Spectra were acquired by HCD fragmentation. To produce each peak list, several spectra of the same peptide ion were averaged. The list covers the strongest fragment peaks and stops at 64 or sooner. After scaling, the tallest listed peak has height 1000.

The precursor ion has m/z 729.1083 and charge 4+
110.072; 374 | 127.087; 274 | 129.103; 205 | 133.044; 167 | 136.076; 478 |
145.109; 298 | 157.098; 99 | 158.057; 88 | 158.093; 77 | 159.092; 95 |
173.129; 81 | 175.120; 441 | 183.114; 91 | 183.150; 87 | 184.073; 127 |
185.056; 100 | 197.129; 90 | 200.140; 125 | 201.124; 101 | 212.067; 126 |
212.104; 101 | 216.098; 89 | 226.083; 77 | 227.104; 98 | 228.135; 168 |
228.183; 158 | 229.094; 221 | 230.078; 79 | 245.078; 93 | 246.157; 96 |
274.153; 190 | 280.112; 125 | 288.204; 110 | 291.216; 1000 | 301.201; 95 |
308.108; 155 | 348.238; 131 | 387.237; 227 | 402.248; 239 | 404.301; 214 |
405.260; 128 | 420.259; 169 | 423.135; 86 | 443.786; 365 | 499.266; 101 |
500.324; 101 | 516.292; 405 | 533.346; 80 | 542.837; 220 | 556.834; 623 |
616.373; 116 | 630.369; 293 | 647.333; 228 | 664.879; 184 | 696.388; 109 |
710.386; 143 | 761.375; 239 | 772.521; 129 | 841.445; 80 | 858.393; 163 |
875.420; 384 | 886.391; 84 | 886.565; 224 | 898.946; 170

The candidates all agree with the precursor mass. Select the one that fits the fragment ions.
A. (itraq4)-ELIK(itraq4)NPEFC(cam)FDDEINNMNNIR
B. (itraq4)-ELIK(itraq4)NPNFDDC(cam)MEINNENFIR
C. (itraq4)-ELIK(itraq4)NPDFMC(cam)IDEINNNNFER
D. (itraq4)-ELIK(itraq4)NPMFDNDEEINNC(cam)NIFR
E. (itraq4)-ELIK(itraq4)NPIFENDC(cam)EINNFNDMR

Candidate A: (itraq4)-ELIK(itraq4)NPEFC(cam)FDDEINNMNNIR.

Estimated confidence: near certain, 99%
Ions assigned: 175.120 [y1], 288.204 [y2], 402.248 [y3], 516.292 [y4], 647.333 [y5], 761.375 [y6], 875.420 [y7], 274.153 [b1], 387.237 [b2], 500.324 [b3], 772.521 [b4], 886.565 [b5], 443.786 [b5²⁺], 556.834 [b7²⁺], 630.369 [b8²⁺], 710.386 [b9²⁺], 898.946 [b12²⁺], 158.093 [y1-NH3], 499.266 [y4-NH3], 858.393 [y7-NH3], 246.157 [a1], 200.140 [internal IN-CO], 212.104 [internal NP], 227.104 [internal PE], 228.135 [internal IN], 229.094 [internal NN], 245.078 [internal DE], 280.112 [internal FC(cam)-CO], 308.108 [internal FC(cam)], 423.135 [internal C(cam)FD], 133.044 [immonium C(cam)], 145.109 [whole tag]